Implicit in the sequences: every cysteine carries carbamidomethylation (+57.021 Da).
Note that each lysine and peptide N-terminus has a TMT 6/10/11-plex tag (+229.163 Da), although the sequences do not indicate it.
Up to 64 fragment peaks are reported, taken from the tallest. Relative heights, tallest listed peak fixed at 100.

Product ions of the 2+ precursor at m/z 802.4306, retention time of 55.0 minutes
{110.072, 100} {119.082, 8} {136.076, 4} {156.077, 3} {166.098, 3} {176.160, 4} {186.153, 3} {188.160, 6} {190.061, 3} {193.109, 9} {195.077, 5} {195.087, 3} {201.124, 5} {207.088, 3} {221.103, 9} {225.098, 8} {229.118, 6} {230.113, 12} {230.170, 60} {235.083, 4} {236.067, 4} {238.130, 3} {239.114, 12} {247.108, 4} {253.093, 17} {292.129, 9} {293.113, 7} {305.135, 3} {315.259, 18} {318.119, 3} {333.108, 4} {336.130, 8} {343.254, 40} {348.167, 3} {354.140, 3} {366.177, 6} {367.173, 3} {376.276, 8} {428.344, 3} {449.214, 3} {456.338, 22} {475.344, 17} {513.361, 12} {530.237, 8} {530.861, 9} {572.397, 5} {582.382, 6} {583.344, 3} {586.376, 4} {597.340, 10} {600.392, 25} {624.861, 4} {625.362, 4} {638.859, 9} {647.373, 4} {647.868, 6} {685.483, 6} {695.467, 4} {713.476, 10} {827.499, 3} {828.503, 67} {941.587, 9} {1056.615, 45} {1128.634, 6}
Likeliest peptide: LLGSIDIDHTQY, uncertain, 50%; alternatively LLGSLDIDHTQY, uncertain, 50%
The I/L forms fit the peaks equally well.
Fragment annotation, taking the likeliest candidate: 110.072 [immonium H], 136.076 [immonium Y], 201.124 [int SI], 221.103 [int HT-H2O], 225.098 [int DH-CO], 229.118 [int ID], 230.113 [int TQ], 230.170 [cleaved tag], 239.114 [int HT], 253.093 [int DH], 292.129 [y2-H2O], 293.113 [y2-NH3], 315.259 [a1], 336.130 [int DHT-H2O], 343.254 [b1], 354.140 [int DHT], 366.177 [int IDH], 367.173 [int HTQ], 428.344 [a2], 456.338 [b2], 513.361 [b3], 530.237 [y4-H2O], 572.397 [a4], 582.382 [b4-H2O], 597.340 [b9++], 600.392 [b4], 638.859 [b10-H2O++], 647.868 [b10++], 685.483 [a5], 695.467 [b5-H2O], 713.476 [b5], 828.503 [b6], 941.587 [b7], 1056.615 [b8]

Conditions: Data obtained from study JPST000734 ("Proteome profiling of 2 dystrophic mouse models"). The sample comes from Mus musculus. Sample conditions: strain: C57BL/6 background; material: tibialis anterior muscle; health: mixed: healthy and Duchenne muscular dystrophy models; time: 16 weeks of age; multiplexed genotypes: wild type, mdx, mdx52 (3 mice each); fraction: IEF fraction 19. The digestion used trypsin. MS2 spectra: HCD, acquired on Q Exactive.